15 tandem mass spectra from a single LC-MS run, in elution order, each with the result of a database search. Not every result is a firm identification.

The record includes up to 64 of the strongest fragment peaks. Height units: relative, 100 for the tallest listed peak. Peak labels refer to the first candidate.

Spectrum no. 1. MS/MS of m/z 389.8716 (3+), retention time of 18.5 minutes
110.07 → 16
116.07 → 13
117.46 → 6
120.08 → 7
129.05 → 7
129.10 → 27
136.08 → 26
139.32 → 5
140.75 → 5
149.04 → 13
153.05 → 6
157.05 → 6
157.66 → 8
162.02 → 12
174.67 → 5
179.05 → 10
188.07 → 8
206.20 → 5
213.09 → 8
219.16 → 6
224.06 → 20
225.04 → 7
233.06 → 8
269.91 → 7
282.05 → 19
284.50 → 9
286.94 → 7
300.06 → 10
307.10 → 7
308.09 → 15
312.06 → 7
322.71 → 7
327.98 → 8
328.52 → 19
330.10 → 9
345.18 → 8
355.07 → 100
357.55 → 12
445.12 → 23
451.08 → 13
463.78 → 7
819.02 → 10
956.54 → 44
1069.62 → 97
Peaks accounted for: -
Match: no confident match

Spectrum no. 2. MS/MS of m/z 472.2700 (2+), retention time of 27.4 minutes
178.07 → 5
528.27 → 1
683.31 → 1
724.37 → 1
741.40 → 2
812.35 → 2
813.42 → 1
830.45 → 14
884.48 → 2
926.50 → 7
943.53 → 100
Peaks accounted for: [(528.27, "b4"), (741.40, "b6"), (724.37, "b6-NH3"), (943.53, "prec")]
Match: REIEGRAI - 0.70

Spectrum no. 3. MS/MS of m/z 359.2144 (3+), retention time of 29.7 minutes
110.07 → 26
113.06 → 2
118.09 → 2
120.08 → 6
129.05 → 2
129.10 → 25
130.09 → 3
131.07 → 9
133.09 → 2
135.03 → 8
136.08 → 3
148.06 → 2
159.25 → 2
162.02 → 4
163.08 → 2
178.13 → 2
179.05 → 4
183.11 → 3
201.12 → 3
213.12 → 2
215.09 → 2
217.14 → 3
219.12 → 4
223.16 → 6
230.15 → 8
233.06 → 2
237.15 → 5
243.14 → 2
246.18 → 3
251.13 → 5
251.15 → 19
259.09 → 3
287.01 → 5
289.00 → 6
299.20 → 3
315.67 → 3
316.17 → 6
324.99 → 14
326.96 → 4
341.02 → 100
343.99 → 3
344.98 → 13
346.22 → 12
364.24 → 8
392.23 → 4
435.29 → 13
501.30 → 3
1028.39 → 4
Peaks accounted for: [(118.09, "y1"), (246.18, "y2"), (251.15, "b2"), (364.24, "b3"), (501.30, "b4"), (315.67, "b5^2+"), (346.22, "b3-H2O"), (223.16, "a2"), (110.07, "immonium H")]
Match: HLIHEVTKV - 0.95
Chemical formula: C49H82N14O13 | Protein: Neutral alpha-glucosidase AB (GANAB, Q14697) | Species: Homo sapiens

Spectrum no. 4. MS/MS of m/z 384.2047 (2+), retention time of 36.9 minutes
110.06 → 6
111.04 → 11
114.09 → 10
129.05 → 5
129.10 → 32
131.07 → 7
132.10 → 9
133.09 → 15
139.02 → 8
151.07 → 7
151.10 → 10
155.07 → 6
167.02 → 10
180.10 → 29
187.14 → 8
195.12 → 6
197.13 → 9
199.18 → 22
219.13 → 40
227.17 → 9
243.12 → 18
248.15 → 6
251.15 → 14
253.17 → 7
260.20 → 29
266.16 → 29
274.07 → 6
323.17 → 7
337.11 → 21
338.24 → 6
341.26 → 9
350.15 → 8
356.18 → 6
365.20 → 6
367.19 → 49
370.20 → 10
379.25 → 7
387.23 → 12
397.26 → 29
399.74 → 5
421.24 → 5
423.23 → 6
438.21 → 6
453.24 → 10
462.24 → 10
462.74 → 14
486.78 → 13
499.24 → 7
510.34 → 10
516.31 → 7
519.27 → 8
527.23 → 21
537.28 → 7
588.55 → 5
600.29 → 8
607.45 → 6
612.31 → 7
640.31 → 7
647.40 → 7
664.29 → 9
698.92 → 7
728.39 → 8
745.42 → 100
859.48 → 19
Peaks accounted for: -
Match: none found

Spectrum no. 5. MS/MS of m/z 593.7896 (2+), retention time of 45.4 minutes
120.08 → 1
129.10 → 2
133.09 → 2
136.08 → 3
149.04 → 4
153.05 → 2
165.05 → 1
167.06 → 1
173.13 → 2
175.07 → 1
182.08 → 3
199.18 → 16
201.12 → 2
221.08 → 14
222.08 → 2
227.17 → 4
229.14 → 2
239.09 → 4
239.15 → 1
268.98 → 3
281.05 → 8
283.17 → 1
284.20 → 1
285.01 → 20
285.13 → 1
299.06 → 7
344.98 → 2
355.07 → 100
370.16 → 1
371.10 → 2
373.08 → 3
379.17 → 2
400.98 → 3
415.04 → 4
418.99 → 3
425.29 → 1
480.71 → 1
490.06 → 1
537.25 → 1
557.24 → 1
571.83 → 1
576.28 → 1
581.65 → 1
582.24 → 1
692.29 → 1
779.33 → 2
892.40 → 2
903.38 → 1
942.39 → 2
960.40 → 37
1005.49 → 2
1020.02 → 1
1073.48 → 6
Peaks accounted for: [(182.08, "y1"), (370.16, "y3"), (582.24, "y5"), (903.38, "y8"), (960.40, "y9"), (480.71, "y9^2+"), (1073.48, "y10"), (537.25, "y10^2+"), (227.17, "b2"), (284.20, "b3"), (1005.49, "b10"), (942.39, "y9-H2O"), (199.18, "a2"), (379.17, "int GPSH"), (136.08, "immonium Y")]
Match: ILGPSHPDTSY - 0.99
Chemical formula: C53H79N13O18

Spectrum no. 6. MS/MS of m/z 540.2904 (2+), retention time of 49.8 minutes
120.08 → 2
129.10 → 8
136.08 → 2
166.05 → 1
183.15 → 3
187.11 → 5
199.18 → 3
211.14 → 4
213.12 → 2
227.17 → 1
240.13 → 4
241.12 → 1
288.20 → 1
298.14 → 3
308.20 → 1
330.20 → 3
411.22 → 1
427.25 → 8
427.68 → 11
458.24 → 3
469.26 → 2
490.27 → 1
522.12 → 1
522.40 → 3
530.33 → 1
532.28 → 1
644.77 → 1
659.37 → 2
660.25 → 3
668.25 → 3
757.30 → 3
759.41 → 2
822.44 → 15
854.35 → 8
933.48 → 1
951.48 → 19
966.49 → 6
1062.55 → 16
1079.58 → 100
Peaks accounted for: [(288.20, "y2"), (530.33, "y4"), (659.37, "y5"), (822.44, "y6"), (951.48, "y7"), (240.13, "b2-H2O"), (241.12, "b2-NH3"), (1079.58, "prec"), (136.08, "immonium Y")]
Match: KEYEIERL - 0.99
Chemical formula: C48H78N12O16 | Protein: Desmoplakin (DSP, P15924) | Species: Homo sapiens

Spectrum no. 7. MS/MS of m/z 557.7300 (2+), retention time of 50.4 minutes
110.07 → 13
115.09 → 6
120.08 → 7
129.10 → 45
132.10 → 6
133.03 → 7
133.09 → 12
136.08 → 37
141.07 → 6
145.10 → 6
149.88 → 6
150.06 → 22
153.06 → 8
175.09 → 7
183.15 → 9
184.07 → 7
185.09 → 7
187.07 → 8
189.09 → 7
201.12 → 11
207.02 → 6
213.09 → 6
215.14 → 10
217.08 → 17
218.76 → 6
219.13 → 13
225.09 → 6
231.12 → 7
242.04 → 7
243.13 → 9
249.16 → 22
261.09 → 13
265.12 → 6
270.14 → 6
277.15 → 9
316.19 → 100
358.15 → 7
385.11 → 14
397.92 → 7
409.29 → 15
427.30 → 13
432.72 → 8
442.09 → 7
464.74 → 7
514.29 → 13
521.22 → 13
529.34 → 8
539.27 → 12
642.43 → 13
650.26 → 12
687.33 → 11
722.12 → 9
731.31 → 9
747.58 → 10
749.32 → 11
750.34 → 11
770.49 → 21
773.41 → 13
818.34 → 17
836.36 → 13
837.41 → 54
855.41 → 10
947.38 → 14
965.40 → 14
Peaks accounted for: [(150.06, "y1"), (358.15, "b3"), (521.22, "b4"), (650.26, "b5"), (749.32, "b6"), (836.36, "b7"), (965.40, "b8"), (261.09, "y2-H2O"), (731.31, "b6-H2O"), (818.34, "b7-H2O"), (947.38, "b8-H2O"), (110.07, "immonium H"), (136.08, "immonium Y")]
Match: YGHYEVSEM - 0.98
Chemical formula: C49H67N11O17S | Protein: Caskin-2 (CASKIN2, Q8WXE0) | Species: Homo sapiens

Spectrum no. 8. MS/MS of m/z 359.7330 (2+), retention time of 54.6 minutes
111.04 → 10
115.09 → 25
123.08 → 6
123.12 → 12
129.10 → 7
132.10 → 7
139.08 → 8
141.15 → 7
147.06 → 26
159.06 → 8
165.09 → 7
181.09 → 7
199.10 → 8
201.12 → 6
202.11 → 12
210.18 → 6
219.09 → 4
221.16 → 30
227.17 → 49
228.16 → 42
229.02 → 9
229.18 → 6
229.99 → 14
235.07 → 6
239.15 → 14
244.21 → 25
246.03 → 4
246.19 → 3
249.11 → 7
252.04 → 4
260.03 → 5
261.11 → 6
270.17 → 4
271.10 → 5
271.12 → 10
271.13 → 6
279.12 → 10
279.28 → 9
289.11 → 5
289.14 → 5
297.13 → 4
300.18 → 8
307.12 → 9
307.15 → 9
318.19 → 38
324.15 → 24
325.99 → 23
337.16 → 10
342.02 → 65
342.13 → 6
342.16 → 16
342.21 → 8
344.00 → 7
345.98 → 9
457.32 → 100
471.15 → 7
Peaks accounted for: -
Match: unassigned

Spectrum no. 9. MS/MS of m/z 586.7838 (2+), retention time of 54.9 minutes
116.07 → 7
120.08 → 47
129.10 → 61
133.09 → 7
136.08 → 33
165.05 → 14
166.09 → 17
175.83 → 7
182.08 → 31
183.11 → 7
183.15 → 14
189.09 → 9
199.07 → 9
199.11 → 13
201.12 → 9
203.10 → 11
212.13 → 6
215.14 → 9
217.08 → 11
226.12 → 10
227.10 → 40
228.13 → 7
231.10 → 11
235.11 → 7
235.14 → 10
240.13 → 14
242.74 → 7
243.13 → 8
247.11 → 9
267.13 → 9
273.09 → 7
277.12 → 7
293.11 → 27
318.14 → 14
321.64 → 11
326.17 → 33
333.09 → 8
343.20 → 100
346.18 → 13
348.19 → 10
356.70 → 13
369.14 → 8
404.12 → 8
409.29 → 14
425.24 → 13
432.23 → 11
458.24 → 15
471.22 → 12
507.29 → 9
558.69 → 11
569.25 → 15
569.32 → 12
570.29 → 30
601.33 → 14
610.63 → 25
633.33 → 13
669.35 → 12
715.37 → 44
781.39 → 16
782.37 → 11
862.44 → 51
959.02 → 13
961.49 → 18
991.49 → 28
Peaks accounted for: [(182.08, "y1"), (601.33, "b6"), (715.37, "b7"), (862.44, "b8"), (991.49, "b9"), (293.11, "y2-H2O"), (240.13, "b2-NH3"), (120.08, "immonium F"), (136.08, "immonium Y")]
Match: KQSGTVNFEY - 0.90
Chemical formula: C52H77N13O18 | Protein: Endosome/lysosome-associated apoptosis and autophagy regulator 1 (ELAPOR1, Q6UXG2) | Species: Homo sapiens

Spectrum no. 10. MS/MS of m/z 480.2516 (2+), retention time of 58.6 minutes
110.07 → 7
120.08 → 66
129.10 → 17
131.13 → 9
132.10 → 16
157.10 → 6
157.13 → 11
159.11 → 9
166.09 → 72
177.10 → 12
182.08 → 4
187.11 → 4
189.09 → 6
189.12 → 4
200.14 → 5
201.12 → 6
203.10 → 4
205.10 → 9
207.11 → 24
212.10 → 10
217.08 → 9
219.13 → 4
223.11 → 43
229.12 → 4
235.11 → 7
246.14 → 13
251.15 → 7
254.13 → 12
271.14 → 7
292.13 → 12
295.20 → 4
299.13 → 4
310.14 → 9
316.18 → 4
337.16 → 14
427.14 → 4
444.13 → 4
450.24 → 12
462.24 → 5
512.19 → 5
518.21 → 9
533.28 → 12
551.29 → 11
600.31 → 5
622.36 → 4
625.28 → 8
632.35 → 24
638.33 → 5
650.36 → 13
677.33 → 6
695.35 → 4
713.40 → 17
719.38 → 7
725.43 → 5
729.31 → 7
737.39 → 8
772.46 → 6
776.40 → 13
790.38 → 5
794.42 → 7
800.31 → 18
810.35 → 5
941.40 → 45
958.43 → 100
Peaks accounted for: [(166.09, "y1"), (223.11, "y2"), (310.14, "y3"), (337.16, "b3"), (450.24, "b4"), (551.29, "b5"), (650.36, "b6"), (737.39, "b7"), (794.42, "b8"), (292.13, "y3-H2O"), (533.28, "b5-H2O"), (632.35, "b6-H2O"), (719.38, "b7-H2O"), (776.40, "b8-H2O"), (622.36, "a6"), (110.07, "immonium H"), (120.08, "immonium F")]
Match: AQHLTVSGF - 0.99
Chemical formula: C43H66N12O13 | Protein: Serine/threonine-protein kinase greatwall (MASTL, Q96GX5) | Species: Homo sapiens

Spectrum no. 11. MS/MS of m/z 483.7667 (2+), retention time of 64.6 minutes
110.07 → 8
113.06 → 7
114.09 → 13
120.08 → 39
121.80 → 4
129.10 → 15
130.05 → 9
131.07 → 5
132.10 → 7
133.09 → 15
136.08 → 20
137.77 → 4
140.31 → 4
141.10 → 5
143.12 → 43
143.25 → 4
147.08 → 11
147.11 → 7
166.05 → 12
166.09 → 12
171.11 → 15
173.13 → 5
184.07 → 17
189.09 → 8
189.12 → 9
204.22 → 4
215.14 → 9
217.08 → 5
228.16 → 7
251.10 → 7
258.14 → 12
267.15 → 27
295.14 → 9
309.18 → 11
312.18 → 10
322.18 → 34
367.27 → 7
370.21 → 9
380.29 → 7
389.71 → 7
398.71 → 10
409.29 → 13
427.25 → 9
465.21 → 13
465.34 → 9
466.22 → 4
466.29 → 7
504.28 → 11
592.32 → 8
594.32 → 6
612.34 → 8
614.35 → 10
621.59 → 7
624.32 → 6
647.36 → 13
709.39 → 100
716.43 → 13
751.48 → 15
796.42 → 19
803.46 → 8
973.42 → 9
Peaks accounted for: [(132.10, "y1"), (370.21, "y3"), (612.34, "y5"), (709.39, "y6"), (796.42, "y7"), (398.71, "y7^2+"), (171.11, "b2"), (258.14, "b3"), (114.09, "y1-H2O"), (215.14, "y2-H2O"), (594.32, "y5-H2O"), (389.71, "y7-H2O^2+"), (466.22, "b5-H2O"), (143.12, "a2"), (110.07, "immonium H")]
Match: GLSPEIHTL - 0.90
Chemical formula: C43H71N11O14 | Protein: Serine/threonine-protein phosphatase 2B catalytic subunit beta isoform (PPP3CB, P16298) | Species: Homo sapiens

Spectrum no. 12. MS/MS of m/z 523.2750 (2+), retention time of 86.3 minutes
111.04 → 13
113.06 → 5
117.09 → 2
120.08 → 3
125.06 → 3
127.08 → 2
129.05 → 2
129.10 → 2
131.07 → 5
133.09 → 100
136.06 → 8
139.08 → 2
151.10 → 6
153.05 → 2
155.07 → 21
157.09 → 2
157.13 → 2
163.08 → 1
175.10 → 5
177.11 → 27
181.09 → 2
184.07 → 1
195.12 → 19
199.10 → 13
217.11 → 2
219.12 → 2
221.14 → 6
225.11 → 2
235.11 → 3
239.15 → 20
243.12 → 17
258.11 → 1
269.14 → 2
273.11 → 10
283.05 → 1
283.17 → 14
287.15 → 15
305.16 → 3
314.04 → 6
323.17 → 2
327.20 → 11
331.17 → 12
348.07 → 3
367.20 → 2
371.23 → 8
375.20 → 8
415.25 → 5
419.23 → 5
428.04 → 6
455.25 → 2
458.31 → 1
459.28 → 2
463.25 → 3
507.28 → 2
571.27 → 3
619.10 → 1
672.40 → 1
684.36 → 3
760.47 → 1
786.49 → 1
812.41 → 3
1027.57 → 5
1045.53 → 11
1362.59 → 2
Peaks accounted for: -
Match: no peptide assigned

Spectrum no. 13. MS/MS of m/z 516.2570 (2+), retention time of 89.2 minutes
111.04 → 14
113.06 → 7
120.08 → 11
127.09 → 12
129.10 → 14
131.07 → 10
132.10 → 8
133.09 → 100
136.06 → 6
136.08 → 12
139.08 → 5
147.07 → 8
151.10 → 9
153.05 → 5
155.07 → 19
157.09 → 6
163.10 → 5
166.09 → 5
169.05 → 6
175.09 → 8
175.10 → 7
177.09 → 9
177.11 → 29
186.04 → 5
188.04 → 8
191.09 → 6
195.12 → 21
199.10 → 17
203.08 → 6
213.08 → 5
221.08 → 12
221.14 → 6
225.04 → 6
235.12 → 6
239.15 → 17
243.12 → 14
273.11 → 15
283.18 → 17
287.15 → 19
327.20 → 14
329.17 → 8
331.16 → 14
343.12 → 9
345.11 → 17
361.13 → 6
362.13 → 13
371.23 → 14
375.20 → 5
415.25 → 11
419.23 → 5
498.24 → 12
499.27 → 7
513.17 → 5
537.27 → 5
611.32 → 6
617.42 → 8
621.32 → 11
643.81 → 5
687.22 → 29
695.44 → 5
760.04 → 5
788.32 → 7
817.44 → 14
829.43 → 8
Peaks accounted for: -
Match: none found

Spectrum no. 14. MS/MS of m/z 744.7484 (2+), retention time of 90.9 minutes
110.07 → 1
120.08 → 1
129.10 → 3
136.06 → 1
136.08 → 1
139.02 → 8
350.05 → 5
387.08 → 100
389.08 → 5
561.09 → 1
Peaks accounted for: -
Match: unassigned

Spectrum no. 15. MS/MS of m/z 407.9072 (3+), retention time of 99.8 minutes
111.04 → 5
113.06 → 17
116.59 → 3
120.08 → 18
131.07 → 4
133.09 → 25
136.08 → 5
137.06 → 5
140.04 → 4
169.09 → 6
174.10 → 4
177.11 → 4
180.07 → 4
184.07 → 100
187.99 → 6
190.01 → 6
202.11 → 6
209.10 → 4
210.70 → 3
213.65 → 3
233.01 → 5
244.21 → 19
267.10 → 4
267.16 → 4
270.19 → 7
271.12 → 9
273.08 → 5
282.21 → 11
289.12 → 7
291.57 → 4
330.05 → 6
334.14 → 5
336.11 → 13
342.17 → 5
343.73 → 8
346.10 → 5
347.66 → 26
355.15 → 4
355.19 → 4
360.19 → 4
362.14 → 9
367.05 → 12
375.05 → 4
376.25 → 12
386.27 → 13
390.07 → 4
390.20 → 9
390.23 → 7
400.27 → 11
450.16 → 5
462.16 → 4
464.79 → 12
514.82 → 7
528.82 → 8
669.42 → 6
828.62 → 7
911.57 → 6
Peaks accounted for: [(270.19, "b2"), (213.65, "b3^2+"), (343.73, "b5^2+"), (400.27, "b6^2+"), (464.79, "b7^2+"), (528.82, "b8^2+"), (669.42, "b5-NH3"), (120.08, "immonium F")]
Match: RLRLFLEQF - 0.90
Chemical formula: C58H92N16O13 | Protein: Probable ATP-dependent RNA helicase DDX56 (DDX56, Q9NY93) | Species: Homo sapiens

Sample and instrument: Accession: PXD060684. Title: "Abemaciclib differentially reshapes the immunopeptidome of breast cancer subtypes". organism=Homo sapiens. The study examines how the CDK4/6 inhibitor abemaciclib remodels the MHC class I immunopeptidome of breast cancer cells. This dataset covers HR+ CAMA-1 cells treated with abemaciclib or DMSO vehicle, with MHC-I associated peptides analysed by label-free LC-MS/MS. MHC-I associated peptides dried, solubilized in 5% ACN/4% formic acid, separated on 25 cm Aurora C18 column with 106-min gradient on Vanquish Neo UHPLC; Orbitrap Ascend, DDA with HCD 27%. Recorded for this sample: strain: CAMA-1; material: cell line; health: breast adenocarcinoma (HR+); treatment: abemaciclib. Take into account that no protease digestion was applied to these peptides. Mass spectrometer: LTQ FT.